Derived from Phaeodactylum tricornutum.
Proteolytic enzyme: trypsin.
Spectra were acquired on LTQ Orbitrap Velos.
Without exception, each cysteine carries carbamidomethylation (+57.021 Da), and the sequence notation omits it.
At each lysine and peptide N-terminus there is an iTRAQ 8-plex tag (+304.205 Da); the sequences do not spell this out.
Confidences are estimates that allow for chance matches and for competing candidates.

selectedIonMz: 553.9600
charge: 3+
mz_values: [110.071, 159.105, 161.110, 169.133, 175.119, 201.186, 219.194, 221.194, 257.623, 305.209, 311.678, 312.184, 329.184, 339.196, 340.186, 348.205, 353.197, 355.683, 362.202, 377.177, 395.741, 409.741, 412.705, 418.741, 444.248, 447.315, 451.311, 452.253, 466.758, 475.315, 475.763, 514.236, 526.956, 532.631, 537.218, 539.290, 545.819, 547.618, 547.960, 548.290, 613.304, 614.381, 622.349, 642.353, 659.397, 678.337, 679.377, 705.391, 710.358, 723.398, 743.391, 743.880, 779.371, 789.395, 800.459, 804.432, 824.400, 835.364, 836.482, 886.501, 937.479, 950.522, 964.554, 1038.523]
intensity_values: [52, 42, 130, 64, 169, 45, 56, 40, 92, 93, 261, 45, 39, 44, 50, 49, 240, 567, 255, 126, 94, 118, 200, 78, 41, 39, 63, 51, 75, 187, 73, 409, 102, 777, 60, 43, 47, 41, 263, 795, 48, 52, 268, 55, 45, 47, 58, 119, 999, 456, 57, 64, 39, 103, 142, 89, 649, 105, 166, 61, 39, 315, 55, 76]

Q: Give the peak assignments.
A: 175.119: y1+, 377.177: y3+, 514.236: y4+, 257.623: y4++, 613.304: y5+, 710.358: y6+, 355.683: y6++, 824.400: y7+, 412.705: y7++, 937.479: y8+, 1038.523: y9+, 475.315: b2+, 622.349: b3+, 723.398: b4+, 836.482: b5+, 950.522: b6+, 642.353: b9++, 743.391: b11++, 659.397: b4-CH4SO+, 705.391: b4-H2O+, 447.315: a2+, 532.631: parent-CH4SO+++, 547.960: parent-H2O+++, 548.290: parent-NH3+++, 329.184: internal-TLN, 110.071: immonium H

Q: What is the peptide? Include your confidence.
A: GLM[Oxidation]TLNPVHSDR (prob. 99%)